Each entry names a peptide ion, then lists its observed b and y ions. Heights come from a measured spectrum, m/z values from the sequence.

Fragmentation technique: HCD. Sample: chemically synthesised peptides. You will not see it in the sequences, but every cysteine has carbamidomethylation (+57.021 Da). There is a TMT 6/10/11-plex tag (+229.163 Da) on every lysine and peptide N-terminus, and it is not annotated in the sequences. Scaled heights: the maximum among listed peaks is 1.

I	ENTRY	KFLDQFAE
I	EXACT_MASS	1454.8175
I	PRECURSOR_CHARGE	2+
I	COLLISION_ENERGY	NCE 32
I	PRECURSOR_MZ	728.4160
148.060 <0.030> = y1
219.098 <0.030> = y2
366.166 <0.020> = y3
481.807 <1.000> = b4²⁺
545.837 <0.560> = b5²⁺
587.428 <0.040> = b1
619.371 <0.500> = b6²⁺
654.889 <0.340> = b7²⁺
734.497 <0.020> = b2
847.581 <0.020> = b3
962.608 <0.060> = b4
1090.666 <0.040> = b5
$$$$

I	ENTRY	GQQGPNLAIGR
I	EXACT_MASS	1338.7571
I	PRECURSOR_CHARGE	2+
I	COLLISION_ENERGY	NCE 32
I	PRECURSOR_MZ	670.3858
175.119 <1.000> = y1
232.140 <0.377> = y2
287.192 <0.391> = b1
345.224 <0.203> = y3
399.235 <0.087> = y8²⁺
415.250 <0.580> = b2
416.262 <0.319> = y4
463.264 <0.623> = y9²⁺
529.346 <0.145> = y5
543.309 <0.594> = b3
600.330 <0.478> = b4
643.389 <0.029> = y6
697.383 <0.029> = b5
740.441 <0.246> = y7
797.463 <0.507> = y8
811.426 <0.464> = b6
924.510 <0.290> = b7
925.521 <0.362> = y9
995.547 <0.551> = b8
1053.580 <0.116> = y10
1108.631 <0.188> = b9
1165.653 <0.304> = b10
$$$$

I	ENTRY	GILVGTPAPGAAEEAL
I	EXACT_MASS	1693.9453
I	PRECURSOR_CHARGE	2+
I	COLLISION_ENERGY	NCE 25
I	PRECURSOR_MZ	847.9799
132.102 <0.030> = y1
203.139 <0.020> = y2
332.182 <0.020> = y3
400.276 <0.020> = b2
461.224 <0.020> = y4
513.360 <0.080> = b3
532.261 <0.010> = y5
612.428 <0.160> = b4
669.450 <0.050> = b5
757.373 <0.360> = y8
770.497 <0.380> = b6
925.463 <0.110> = y10
938.587 <1.000> = b8
1026.510 <0.010> = y11
1083.532 <0.020> = y12
1092.661 <0.020> = b10
1163.699 <0.110> = b11
1234.736 <0.090> = b12
1363.778 <0.050> = b13
$$$$

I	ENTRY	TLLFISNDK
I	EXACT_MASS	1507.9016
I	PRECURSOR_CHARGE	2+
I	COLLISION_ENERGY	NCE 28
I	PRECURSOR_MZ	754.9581
331.218 <0.270> = b1
376.276 <1.000> = y1
444.302 <0.360> = b2
491.303 <0.100> = y2
557.386 <0.610> = b3
605.346 <0.190> = y3
692.378 <0.550> = y4
704.454 <0.420> = b4
805.462 <0.400> = y5
817.539 <0.350> = b5
904.570 <0.140> = b6
952.530 <0.460> = y6
1065.614 <0.260> = y7
1133.640 <0.430> = b8
1178.698 <0.180> = y8
$$$$

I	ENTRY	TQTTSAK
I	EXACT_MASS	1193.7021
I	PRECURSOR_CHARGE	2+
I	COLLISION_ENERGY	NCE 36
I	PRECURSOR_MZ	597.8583
331.218 <0.950> = b1
376.276 <0.770> = y1
447.313 <0.660> = y2
459.276 <0.920> = b2
534.345 <0.950> = y3
560.324 <0.730> = b3
635.393 <0.760> = y4
661.372 <0.640> = b4
736.440 <1.000> = y5
748.404 <0.510> = b5
819.441 <0.360> = b6
864.499 <0.990> = y6
$$$$

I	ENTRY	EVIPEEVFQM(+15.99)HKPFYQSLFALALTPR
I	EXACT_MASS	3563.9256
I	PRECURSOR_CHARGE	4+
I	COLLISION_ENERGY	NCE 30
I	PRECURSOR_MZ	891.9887
272.172 <0.077> = y2
373.219 <0.154> = y3
458.281 <0.077> = b2
486.303 <0.231> = y4
557.341 <0.385> = y5
571.365 <0.539> = b3
648.022 <0.615> = b12³⁺
670.425 <0.461> = y6
706.740 <0.077> = y16³⁺
729.396 <0.154> = b14³⁺
741.462 <0.539> = y7
783.750 <0.154> = b15³⁺
792.900 <0.154> = b11²⁺
797.461 <0.154> = b5
812.448 <0.077> = y14²⁺
826.436 <0.385> = b16³⁺
847.461 <0.077> = y19³⁺
855.447 <0.308> = b17³⁺
888.530 <1.000> = y8
893.142 <0.231> = b18³⁺
926.503 <0.539> = b6
942.164 <0.308> = b19³⁺
965.843 <0.308> = b20³⁺
966.512 <0.539> = y22³⁺
971.529 <0.308> = b12²⁺
991.077 <0.385> = y15²⁺
1001.614 <0.231> = y9
1003.538 <0.077> = b21³⁺
1025.572 <0.385> = b7
1059.607 <0.385> = y16²⁺
1088.646 <0.308> = y10
1133.124 <0.154> = y17²⁺
1172.640 <0.154> = b8
1197.154 <0.077> = y18²⁺
1216.705 <0.154> = y11
1270.688 <0.154> = y19²⁺
1300.699 <0.077> = b9
1379.768 <0.077> = y12
1623.889 <0.308> = y14
$$$$

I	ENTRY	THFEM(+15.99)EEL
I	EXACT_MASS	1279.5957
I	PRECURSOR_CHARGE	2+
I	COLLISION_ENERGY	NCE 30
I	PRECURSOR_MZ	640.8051
132.102 <0.100> = y1
261.145 <0.030> = y2
331.218 <0.050> = b1
372.698 <0.400> = b4²⁺
390.187 <0.020> = y3
446.215 <0.810> = b5²⁺
468.277 <0.370> = b2
510.737 <1.000> = b6²⁺
537.222 <0.030> = y4
575.258 <0.880> = b7²⁺
615.345 <0.290> = b3
744.388 <0.510> = b4
891.423 <0.140> = b5
1020.466 <0.100> = b6
1149.508 <0.020> = b7
$$$$

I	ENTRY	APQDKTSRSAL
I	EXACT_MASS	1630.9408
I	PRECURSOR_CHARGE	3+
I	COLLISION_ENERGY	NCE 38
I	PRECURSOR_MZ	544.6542
132.102 <0.090> = y1
203.139 <0.060> = y2
290.171 <0.010> = y3
301.207 <0.560> = b1
446.272 <0.020> = y4
496.309 <0.730> = y7²⁺
499.805 <0.240> = b5²⁺
526.319 <0.050> = b3
533.304 <0.050> = y5
550.329 <0.180> = b6²⁺
553.822 <0.050> = y8²⁺
593.845 <0.110> = b7²⁺
617.851 <0.020> = y9²⁺
634.352 <0.050> = y6
641.346 <0.350> = b4
666.378 <1.000> = y10²⁺
671.896 <0.020> = b8²⁺
$$$$